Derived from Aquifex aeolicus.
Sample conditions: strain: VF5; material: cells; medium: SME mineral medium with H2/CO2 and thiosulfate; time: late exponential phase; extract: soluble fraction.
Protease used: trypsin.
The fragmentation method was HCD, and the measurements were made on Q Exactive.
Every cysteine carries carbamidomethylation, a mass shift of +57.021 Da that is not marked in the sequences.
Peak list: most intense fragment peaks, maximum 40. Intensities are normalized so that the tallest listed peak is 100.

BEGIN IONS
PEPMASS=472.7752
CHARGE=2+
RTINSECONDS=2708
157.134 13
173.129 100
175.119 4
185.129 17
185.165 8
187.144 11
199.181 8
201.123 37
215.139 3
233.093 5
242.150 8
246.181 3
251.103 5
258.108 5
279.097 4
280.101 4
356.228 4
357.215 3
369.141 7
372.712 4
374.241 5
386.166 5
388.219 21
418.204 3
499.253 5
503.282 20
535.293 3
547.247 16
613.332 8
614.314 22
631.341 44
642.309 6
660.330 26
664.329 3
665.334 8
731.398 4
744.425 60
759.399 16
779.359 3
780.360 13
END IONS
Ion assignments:
173.129	a2
201.123	b2
242.150	int IQ
246.181	y2
258.108	int QE
356.228	y3-H2O
357.215	y3-NH3
372.712	y6^2
374.241	y3
386.166	int QEQ
499.253	int IQEQ
503.282	y4
613.332	y5-H2O
614.314	y5-NH3
631.341	y5
744.425	y6
Assignment: SLIQEQVK (very strong)
Chemical formula: C41H73N11O14 | Mass error: +2.1 ppm | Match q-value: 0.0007 | Source protein: Aspartate carbamoyltransferase catalytic subunit (pyrB, O66726) | Protein's organism: Aquifex aeolicus | Neutral mass: 943.536 Da